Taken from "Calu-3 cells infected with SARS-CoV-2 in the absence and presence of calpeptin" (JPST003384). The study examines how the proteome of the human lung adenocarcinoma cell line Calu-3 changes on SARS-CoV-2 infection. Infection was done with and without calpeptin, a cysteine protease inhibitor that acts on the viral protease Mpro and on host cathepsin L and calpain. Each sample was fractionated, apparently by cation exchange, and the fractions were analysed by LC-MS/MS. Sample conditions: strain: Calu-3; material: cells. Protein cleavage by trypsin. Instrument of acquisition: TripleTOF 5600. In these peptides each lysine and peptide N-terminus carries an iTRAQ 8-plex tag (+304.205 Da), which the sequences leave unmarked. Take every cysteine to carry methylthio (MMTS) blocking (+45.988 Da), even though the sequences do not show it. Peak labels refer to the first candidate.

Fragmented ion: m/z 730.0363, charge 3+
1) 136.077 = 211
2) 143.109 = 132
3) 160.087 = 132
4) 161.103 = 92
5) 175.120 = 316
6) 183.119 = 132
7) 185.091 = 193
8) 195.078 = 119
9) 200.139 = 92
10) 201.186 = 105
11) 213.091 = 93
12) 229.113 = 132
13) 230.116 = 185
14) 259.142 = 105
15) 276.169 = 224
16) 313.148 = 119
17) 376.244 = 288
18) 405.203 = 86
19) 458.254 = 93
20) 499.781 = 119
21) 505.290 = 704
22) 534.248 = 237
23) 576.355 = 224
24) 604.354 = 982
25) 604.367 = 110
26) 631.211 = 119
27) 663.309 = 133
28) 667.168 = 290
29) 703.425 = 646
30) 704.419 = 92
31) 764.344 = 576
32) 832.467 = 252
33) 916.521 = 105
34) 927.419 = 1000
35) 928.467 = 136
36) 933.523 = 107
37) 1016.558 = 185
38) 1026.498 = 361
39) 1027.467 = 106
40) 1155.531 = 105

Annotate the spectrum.
136.08: imm. Y, 175.12: y1, 259.14: y2-17, 276.17: y2, 376.24: b1, 405.20: y3, 505.29: b2, 534.25: y4, 576.36: a3, 604.37: b3, 703.43: b4, 764.34: y6, 832.47: b5, 927.42: y7, 933.52: b6, 1016.56: b7-18

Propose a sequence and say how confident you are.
{"AEVVETTQVYTEEETR": "near certain, 99%"}

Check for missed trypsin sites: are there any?
It has none.